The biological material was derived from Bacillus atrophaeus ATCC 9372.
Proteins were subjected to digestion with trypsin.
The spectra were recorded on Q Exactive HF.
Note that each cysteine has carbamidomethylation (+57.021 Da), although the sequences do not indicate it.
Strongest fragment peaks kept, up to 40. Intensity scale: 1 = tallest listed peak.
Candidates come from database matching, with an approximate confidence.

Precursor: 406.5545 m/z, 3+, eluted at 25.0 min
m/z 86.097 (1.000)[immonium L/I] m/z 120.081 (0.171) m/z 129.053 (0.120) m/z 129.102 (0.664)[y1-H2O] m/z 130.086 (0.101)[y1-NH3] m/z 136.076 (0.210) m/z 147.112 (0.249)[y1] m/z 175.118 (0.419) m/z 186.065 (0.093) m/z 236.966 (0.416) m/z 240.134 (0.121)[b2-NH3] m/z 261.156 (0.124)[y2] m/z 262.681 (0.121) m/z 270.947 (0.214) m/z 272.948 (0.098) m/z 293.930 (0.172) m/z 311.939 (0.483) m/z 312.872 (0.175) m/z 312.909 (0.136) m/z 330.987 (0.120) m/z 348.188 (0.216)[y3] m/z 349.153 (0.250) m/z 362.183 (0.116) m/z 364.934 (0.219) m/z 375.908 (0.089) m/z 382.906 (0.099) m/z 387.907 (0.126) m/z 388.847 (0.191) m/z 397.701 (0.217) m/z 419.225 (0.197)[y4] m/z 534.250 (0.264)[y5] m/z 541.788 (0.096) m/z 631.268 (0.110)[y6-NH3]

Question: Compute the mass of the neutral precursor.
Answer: Subtract 1.00728 from the m/z and multiply the result by 3: 1216.642 Da.

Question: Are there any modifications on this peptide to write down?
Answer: The answer is no.

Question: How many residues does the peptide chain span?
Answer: It has 11 residues.

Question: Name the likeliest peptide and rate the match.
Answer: QKISLNDASNK 0.99

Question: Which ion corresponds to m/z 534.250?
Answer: That peak, m/z 534.250, is y5: the last 5 residues (DASNK), charge 1+.

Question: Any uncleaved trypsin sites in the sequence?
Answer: 1 in total, after K2.

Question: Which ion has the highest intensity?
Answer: You are looking at immonium L/I at m/z 86.097, which corresponds to the immonium ion of leucine or isoleucine.

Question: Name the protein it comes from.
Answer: Spore membrane component (BATR1942_09340, A0ABM5LYI6), residues 289 to 299.